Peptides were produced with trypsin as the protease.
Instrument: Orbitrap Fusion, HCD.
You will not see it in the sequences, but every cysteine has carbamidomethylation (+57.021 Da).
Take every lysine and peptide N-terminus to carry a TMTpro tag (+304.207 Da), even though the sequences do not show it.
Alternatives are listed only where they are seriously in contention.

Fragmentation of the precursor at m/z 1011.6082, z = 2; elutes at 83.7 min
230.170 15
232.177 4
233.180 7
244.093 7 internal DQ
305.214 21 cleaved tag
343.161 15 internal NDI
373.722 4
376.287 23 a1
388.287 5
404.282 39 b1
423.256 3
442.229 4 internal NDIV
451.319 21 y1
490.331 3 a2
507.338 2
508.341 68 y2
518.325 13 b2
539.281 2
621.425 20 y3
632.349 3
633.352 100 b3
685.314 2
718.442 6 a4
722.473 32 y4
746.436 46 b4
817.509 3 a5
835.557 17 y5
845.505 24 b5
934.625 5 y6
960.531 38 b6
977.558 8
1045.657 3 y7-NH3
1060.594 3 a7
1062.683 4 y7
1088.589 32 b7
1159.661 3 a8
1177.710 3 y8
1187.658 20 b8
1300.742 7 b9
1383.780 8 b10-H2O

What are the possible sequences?
VNDIVDQVITIGK
Assignment confidence: 99%

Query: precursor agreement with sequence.
theoretical_mz=1011.6082; error=0.0 ppm.